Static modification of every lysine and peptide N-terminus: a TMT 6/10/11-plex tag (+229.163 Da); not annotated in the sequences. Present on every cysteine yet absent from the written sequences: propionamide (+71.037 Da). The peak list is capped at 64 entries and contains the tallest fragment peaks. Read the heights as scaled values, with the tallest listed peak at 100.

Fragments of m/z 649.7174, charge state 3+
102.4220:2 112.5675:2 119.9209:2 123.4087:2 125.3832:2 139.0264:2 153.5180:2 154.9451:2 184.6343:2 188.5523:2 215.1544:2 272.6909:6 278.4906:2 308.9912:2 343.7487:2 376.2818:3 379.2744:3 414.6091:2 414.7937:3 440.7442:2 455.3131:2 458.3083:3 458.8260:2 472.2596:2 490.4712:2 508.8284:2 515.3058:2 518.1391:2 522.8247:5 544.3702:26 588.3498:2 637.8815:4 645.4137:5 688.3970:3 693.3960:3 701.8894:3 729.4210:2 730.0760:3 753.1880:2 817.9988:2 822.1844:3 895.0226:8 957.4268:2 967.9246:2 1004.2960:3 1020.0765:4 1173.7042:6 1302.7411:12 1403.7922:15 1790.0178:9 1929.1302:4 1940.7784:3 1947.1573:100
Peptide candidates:
1) KAVASEEETPAK [firm]
Explained intensity: 65%; Backbone bonds with an ion: 8 of 11; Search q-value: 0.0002; From protein: Neurofilament heavy polypeptide (Nefh, P19246); Position in protein: 961-972; Observed mass: 1946.130 Da; Order not shown by the fragments: K1-V3, P10-A11
Explained peaks: 272.6909 [y3^2], 376.2818 [y1], 379.2744 [b3^2], 414.7937 [b4^2], 458.3083 [b5^2], 522.8247 [b6^2], 544.3702 [y3], 645.4137 [y4], 693.3960 [b9-18^2], 1173.7042 [b7], 1302.7411 [b8], 1403.7922 [b9], 1947.1573 [parent]

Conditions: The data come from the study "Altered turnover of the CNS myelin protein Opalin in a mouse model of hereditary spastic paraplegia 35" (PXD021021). Material from Mus musculus was analysed. The study asks how loss of fatty acid 2-hydroxylase (FA2H), the cause of spastic paraplegia 35, changes the protein make-up of central nervous system myelin. Brain myelin from wild-type and FA2H knockout mice aged 6, 13 and 17 months was compared by TMT-labelled quantitative proteomics. Conditions of this sample: material: brain myelin; mixed conditions: wild type and FA2H knockout at 6, 13 and 17 months. Peptides were produced with trypsin as the protease. Acquisition instrument: LTQ Orbitrap Velos. Multiply charged fragments may be listed at their singly charged m/z, since the data were charge-deconvoluted.